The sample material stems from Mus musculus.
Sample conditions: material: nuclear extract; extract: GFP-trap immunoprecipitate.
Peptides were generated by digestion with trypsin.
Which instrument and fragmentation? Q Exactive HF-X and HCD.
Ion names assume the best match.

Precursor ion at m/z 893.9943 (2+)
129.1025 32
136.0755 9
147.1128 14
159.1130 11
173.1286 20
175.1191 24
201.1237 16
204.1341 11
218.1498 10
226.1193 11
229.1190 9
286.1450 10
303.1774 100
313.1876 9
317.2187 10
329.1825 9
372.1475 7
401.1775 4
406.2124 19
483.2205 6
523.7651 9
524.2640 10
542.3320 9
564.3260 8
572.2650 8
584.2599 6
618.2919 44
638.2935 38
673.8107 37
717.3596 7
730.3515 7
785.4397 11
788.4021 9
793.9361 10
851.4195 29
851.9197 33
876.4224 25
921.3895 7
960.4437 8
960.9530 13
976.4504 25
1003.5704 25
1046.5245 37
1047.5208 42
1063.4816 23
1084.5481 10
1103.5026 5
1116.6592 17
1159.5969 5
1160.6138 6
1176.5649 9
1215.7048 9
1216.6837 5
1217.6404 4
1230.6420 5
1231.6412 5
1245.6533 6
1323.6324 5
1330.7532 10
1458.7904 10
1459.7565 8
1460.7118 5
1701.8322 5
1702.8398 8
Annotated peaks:
y1: 147.1128
y2: 204.1341
y3: 317.2187
y5: 542.3320
y9: 1003.5704
y10: 1116.6592
y11: 1215.7048
y12: 1330.7532
y13: 1458.7904
y14++: 793.9361
b2: 201.1237
b3: 329.1825
b5: 572.2650
b11: 1245.6533
y1-H2O: 129.1025
a2: 173.1286
Leading candidate: SIQQDVLGTRFPQLGK
Probability correct: 99%
Monoisotopic mass: 1785.9737 Da
Error: +0.2 ppm
Species: Mus musculus
Neutral mass: 1785.974 Da
Stretches of unproven order: S1-I2, G8-F11, P12-Q13
Further peaks fit a co-eluting peptide: FASGTFLSPSASVQECR, charge 2, m/z 893.92; its peaks: y1 175.1191, y9 976.4504, y10 1063.4816, y11 1176.5649, y12 1323.6324